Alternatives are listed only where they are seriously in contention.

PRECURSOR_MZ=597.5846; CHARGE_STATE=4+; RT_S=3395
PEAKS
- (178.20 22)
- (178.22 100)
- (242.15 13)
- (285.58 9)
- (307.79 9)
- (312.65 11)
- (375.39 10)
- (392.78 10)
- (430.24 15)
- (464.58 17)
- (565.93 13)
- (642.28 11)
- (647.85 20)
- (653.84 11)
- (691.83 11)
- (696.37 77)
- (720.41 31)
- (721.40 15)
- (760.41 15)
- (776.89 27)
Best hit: LQSLLAK[GG]QPPTAAGRPVDASPR
Match probability: 0.60
Other possibilities: none in contention
Fragment ions: 430.24 = y4; 647.85 = y13++; 696.37 = y14++ +P; 464.58 = y14+++; 760.41 = y15++ +Q; 242.15 = b2 +LQ

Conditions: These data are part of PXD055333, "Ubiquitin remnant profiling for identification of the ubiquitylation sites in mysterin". The biological source of the sample is Homo sapiens. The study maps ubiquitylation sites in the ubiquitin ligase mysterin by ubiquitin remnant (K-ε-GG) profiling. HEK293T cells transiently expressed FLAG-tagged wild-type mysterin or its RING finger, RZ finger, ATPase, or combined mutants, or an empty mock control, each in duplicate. Digestion: trypsin. Fragmentation: HCD; instrument: Orbitrap Fusion Lumos.